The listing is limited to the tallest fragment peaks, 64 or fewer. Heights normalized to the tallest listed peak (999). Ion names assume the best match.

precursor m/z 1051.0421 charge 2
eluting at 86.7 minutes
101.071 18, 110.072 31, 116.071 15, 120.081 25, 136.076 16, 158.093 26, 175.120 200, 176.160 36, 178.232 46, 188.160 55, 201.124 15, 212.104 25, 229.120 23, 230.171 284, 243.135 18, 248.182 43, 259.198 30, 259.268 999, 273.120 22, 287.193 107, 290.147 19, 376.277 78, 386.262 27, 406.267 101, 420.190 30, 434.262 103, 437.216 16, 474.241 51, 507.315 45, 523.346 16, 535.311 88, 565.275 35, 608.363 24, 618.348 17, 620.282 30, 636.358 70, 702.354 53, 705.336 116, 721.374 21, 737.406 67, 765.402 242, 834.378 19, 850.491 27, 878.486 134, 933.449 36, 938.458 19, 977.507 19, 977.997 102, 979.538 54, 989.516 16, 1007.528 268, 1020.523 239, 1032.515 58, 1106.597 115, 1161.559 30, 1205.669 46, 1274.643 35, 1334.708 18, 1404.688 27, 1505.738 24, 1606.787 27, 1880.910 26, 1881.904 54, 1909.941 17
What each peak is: 230.17 = intact tag | 376.28 = y1 | 702.35 = b4 | 474.24 = b2 | 120.08 = Imm-F | 101.07 = Imm-Q | 136.08 = Imm-Y | 523.35 = y2
Candidate: [TMT6plex]-EDIDYAAQTAAEAFK[TMT6plex] - fairly high, 90%
PTMs: a TMT 6/10/11-plex tag on the N-terminus and a TMT 6/10/11-plex tag on K15
Chemical formula: C88[13C]8H147N19[15N]2O31
Intensity explained: 12%
Bond coverage: 4 of 14
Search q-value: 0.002
Protein: Malonate-semialdehyde dehydrogenase (iolA, P42412)
Protein positions: 44-58
Organism: Bacillus subtilis
Neutral mass: 2100.070 Da

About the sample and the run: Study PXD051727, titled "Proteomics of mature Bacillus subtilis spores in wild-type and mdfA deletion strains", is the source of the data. The material is from Bacillus subtilis PY79. Conditions of this sample: strain: PY79; material: mature spores; extract: high pH reversed-phase peptide fraction; fraction: 3. The protease here was trypsin. The spectra were recorded on Orbitrap Fusion.